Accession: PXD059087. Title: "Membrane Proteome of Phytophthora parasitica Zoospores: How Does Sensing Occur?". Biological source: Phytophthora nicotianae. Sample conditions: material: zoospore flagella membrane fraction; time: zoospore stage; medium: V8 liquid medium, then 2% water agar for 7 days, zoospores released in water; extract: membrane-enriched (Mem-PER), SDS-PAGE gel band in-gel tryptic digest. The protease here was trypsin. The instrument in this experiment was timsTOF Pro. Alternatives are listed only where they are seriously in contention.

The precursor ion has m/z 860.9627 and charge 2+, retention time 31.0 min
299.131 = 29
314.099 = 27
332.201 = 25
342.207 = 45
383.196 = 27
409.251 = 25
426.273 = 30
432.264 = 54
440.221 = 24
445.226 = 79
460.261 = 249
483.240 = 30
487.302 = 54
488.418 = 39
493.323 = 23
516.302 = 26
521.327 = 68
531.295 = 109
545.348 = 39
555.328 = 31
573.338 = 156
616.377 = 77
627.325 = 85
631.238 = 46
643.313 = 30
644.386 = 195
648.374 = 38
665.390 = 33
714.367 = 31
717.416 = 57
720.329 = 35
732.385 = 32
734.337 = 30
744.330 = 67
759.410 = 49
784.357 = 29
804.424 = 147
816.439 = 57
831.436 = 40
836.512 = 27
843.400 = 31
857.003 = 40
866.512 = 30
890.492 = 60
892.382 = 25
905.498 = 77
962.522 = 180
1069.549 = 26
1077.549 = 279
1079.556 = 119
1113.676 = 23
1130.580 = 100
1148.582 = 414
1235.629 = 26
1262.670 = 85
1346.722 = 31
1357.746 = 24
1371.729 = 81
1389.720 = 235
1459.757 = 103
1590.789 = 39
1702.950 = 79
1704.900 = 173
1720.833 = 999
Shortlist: {"IFAQLADGTSTQIDIK": "99%"}
Modified residues: none | Chemical formula: C76H125N19O26 | Theoretical neutral mass: 1719.9043 Da | Error: +3.8 ppm | Cleavages seen: 10 of 15 | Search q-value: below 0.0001 | Species: Phytophthora nicotianae | Stretches of unproven order: F2-A3, T9-S10, Q12-I13, D14-K16
Marked peaks: b3 332.201, IDI internal 342.207, a4 432.264, b4 460.261, a5 545.348, b5-H2O 555.328, b5 573.338, y5 616.377, b6 644.386, y6 717.416, b7 759.410, y15^2 804.424, b8 816.439, y8 905.498, y9 962.522, y10 1077.549, y11-H2O 1130.580, y11 1148.582, b13 1346.722, y13-H2O 1371.729, y13 1389.720, y15-NH3 1590.789